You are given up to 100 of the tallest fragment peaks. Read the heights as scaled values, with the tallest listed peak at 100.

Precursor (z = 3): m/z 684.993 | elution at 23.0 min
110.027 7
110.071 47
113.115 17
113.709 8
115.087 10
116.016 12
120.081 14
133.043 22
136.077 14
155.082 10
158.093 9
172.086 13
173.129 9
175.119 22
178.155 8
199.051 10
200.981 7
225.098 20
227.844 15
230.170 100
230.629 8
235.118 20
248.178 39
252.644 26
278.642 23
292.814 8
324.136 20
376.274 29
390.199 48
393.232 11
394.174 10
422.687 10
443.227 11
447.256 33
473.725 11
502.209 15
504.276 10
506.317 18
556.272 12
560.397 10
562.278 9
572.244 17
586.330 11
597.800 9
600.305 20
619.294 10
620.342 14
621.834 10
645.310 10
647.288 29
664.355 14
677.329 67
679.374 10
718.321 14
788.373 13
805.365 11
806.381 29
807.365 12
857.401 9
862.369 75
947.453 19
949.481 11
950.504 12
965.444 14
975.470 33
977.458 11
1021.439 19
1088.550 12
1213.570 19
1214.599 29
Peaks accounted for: imm H at 110.07, imm C(cam) at 133.04, tag ion at 230.17, b1 at 390.20, y4 at 443.23, y5-H2O at 562.28, a3 at 619.29, b3 at 647.29, y6 at 677.33, b4 at 718.32, y7-NH3 at 788.37, b5 at 805.37, b6 at 862.37, y8 at 965.44, b7 at 975.47, b8 at 1088.55
Leading candidate: [+229.1629]-C[+57.0215]PC[+57.0215]ASGLLC[+57.0215]QPHSHSL (99%)
Formula: C82[13C]4H138N25[15N]O26S3; Organism: Homo sapiens; Peptide ends: one end was not made by the enzyme; Residues whose order the peaks leave open: P2-C3, C9-Q10, P11-H12, S13-L16

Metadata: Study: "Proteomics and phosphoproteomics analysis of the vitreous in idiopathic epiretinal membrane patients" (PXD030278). The sample analysed here came from Homo sapiens. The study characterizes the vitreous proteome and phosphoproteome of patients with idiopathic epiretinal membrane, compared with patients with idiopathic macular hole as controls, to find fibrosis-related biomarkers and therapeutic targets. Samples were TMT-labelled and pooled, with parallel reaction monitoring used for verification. Vitreous lysed with protease and phosphatase inhibitors, acetone-precipitated, trypsin-digested, TMT-labelled, high-pH RP fractionated into 9 fractions, IMAC phosphopeptide enrichment; nanoLC-MS/MS on Orbitrap Exploris 480 with FAIMS, DDA HCD. Sample conditions: material: vitreous humor. Proteolysis: trypsin. Acquired on Orbitrap Exploris 480 with HCD.